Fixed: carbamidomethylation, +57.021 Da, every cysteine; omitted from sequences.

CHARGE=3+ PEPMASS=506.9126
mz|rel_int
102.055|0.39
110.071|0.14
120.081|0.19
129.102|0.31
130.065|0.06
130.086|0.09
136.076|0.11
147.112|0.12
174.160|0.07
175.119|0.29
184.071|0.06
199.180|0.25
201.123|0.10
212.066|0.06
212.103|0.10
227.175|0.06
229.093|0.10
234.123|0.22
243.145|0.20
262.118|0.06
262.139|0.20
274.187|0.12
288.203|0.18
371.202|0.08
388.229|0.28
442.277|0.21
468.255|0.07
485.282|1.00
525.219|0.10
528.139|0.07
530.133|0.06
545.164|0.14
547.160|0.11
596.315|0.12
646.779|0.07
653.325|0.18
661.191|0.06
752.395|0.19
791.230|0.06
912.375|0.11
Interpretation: ILTAAHCFDLDDK
Assignment confidence: high, 90%
Modifications: only the fixed ones | Formula: C66H103N17O22S | Precursor error: -1.6 ppm | Cleavages seen: 5 of 12
Peak assignments:
- y1-H2O, 129.102
- a2, 199.180
- y2, 262.139
- imm(F), 120.081
- imm(H), 110.071
- y1, 147.112
- y7, 912.375
- y8++, 525.219
- y1-NH3, 130.086
- y11++, 646.779
- b2, 227.175

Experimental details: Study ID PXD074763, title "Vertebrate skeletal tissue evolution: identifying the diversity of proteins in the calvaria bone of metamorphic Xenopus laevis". The sample under study is from Xenopus laevis. Stage NF60 calvaria cleaned with collagenase/trypsin and dried, chondroitinase-treated, then extracted sequentially with 4 M guanidine (E1) and 0.5 M EDTA (E2). SP3 cleanup and trypsin digestion, reversed-phase nanoLC on UltiMate 3000 with Q Exactive HF-X, HCD. Conditions of this sample: material: calvaria bone (frontoparietal); time: stage NF60 (metamorphic tadpole). Digestion of the proteins employed trypsin. The mass spectrometer used was Q Exactive HF-X, with HCD as the fragmentation method.